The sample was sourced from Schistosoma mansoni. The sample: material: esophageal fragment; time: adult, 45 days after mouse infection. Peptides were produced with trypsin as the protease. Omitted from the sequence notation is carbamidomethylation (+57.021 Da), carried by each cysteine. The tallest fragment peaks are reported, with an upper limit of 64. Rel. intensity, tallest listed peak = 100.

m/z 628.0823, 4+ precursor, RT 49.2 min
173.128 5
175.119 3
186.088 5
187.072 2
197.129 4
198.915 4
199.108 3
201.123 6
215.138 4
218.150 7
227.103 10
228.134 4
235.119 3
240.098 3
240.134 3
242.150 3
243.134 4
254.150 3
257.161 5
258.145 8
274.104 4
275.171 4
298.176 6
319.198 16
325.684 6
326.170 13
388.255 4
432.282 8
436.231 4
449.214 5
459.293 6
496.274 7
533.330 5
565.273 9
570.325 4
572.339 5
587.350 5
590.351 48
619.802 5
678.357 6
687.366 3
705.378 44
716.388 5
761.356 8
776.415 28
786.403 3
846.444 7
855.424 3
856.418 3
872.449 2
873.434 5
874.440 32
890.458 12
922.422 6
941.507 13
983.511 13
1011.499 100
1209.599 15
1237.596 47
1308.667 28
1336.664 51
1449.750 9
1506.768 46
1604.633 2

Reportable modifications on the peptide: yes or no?
Nope.

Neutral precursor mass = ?
Using (m/z − 1.00728) × 4, the mass is 2508.300 Da.

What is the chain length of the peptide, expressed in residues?
Residue count: 23.

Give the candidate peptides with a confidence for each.
  RYEPSQLHPEVIGLNADGTLTAK 0.99

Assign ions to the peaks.
y2 (218.150), y3 (319.198), y4 (432.282), y5 (533.330), y6 (590.351), y7 (705.378), y8 (776.415), y9 (890.458), b3 (449.214), b6 (761.356), b7 (874.440), b8 (1011.499), b10 (1237.596), b11 (1336.664), b12 (1449.750), b13 (1506.768), y2-NH3 (201.123), y6-H2O (572.339), y7-H2O (687.366), y9-H2O (872.449), y9-NH3 (873.434), a7 (846.444), a8 (983.511), a10 (1209.599), a11 (1308.667), int(NA) (186.088), int(AD) (187.072), int(TL-H2O) (197.129), int(EP-CO) (199.108), int(TL) (215.138), int(EP) (227.103), int(LN) (228.134), int(HP) (235.119), int(QL) (242.150), int(DGT) (274.104), int(PEV) (326.170), int(PEVIG) (496.274)

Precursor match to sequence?
m/z calculated: 628.0816. Resulting error: +1.1 ppm.

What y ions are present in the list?
y2, y3, y4, y5, y6, y7, y8 and y9.

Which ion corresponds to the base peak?
The peak at m/z 1011.499 comes from b8, that is, the first 8 residues (RYEPSQLH), charge 1+.